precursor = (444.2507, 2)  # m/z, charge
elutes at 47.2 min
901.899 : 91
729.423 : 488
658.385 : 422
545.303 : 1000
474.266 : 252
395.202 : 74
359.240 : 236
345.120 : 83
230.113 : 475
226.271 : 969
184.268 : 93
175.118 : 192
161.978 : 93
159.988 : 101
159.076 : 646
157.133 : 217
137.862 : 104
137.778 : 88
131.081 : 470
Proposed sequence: SAAIADALR
Assignment confidence: secure, 99%
Modifications: none | Chemical formula: C37H66N12O13 | Calculated monoisotopic mass: 886.4872 Da | Backbone bonds with an ion: 6 of 8 | Protein match: Kinesin motor domain-containing protein (CHLRE_13g588600v5, A0A2K3D0X3) | Location: 416-424 | Taxon: Chlamydomonas reinhardtii | Measured neutral mass: 886.487 Da
Annotation:
m/z 131.081: a2
m/z 159.076: b2
m/z 175.118: y1
m/z 230.113: b3
m/z 359.240: y3
m/z 474.266: y4
m/z 545.303: y5
m/z 658.385: y6
m/z 729.423: y7

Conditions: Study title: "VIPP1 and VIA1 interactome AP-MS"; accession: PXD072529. The study covers Synechocystis sp. PCC 6803 and Chlamydomonas reinhardtii. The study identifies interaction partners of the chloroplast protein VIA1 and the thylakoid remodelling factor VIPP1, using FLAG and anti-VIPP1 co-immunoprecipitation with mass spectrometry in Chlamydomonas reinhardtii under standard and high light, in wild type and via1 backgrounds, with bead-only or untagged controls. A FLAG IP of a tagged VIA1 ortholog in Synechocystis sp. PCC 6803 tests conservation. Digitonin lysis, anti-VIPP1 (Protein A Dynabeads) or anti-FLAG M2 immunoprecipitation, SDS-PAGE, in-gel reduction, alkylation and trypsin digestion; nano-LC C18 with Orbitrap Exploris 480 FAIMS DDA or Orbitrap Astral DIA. Experimental condition: extract: co-immunoprecipitation eluate, in-gel trypsin digest. Enzyme used for proteolysis: trypsin. Spectra were acquired by HCD fragmentation.